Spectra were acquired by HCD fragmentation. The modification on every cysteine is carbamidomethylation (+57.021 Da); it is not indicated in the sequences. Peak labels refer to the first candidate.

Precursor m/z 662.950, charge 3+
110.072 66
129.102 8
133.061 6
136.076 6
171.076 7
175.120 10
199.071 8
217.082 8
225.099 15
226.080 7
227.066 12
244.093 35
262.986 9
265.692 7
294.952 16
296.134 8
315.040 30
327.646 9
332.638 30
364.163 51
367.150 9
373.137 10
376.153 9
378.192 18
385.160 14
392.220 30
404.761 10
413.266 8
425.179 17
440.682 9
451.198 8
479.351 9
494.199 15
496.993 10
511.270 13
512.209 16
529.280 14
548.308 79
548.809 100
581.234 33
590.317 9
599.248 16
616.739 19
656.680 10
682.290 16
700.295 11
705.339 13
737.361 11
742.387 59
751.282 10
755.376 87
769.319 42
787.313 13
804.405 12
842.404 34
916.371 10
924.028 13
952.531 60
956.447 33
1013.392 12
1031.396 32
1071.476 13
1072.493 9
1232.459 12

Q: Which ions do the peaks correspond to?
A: 392.220 y3 +PYL, 529.280 y4 +H, 755.376 y6 +PE, 378.192 y6++, 842.404 y7 +S, 956.447 y8 +N, 1071.476 y9 +D, 225.099 b2 +HS, 296.134 b3 +A, 425.179 b4 +E, 512.209 b5 +S, 599.248 b6 +S, 700.295 b7 +T, 787.313 b8 +S, 916.371 b9 +E, 1031.396 b10 +D, 1232.459 b12 +NS, 616.739 b12++, 511.270 y4-H2O, 737.361 y6-H2O, 494.199 b5-H2O, 581.234 b6-H2O, 682.290 b7-H2O, 769.319 b8-H2O, 385.160 b8-H2O++, 1013.392 b10-H2O, 199.071 internal ES-H2O, 217.082 internal ES, 364.163 internal PEH, 451.198 internal SPEH, 110.072 H immonium, 136.076 Y immonium

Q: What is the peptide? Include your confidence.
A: HSAESSTSEDNSPEHPYL
Confidence in the match: 99%